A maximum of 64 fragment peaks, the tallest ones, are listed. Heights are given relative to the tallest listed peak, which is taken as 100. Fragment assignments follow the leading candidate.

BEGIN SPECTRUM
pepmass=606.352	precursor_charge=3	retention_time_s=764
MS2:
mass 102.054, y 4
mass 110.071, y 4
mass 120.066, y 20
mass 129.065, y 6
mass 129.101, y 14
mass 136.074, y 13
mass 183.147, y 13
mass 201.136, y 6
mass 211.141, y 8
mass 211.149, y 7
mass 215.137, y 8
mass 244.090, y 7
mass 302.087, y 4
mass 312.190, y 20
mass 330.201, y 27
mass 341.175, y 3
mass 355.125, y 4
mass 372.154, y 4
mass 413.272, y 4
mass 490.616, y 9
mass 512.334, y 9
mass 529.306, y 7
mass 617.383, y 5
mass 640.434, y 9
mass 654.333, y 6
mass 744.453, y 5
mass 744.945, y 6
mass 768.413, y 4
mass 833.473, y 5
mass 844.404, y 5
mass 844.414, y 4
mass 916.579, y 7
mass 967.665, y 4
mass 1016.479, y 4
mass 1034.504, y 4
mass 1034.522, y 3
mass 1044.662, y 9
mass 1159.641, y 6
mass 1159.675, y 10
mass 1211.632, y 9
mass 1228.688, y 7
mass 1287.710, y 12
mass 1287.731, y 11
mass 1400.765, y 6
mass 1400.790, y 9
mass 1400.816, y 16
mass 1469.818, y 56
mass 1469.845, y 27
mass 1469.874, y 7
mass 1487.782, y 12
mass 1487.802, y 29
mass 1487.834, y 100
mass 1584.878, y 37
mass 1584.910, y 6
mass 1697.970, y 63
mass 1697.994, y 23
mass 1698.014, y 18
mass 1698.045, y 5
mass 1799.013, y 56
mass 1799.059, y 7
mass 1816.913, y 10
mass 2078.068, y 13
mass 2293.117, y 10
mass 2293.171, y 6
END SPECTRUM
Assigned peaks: 1487.834 b12, 1697.970 b14, 1469.818 b12-H2O, 1584.878 b13, 330.201 y3, 120.066 y1, 312.190 y3-H2O, 183.147 int(PL-CO), 136.074 imm. Y, 1287.710 b10, 1159.675 b9, 1400.790 b11, 1044.662 b8, 512.334 b4, 640.434 b5, 215.137 y2-H2O, 211.141 int(PL), 916.579 b7, 244.090 int(QD), 1159.641 y10-H2O, 102.054 y1-H2O, 413.272 b3, 372.154 int(QDQ)
Assignment: RQKVKYLQDQLSPLT
Confidence: 99%
Close rivals: -
Mods: none
Chemical formula: C81H137N23O24
Explained intensity: 53%
Bond coverage: 11 of 14
From protein: TNFAIP3-interacting protein 1 (TNIP1, Q15025)
Species: Homo sapiens
Order not fixed by the main ion series: R1-K3, Y6-L7

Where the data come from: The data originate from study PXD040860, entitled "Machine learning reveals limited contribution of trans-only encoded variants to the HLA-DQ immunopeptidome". The biological source of the sample is Homo sapiens. Experimental condition: run type: fraction series; strain: IHW09061; material: HLA-homozygous B lymphoblastoid cells; medium: RPMI with 15% fetal bovine serum and sodium pyruvate; extract: HLA-DQ-bound peptides (SPVL3 antibody affinity eluate); fraction: RP-HPLC fraction 20. No enzymatic digestion preceded the measurement of these peptides. Instrument for these spectra: TripleTOF 5600.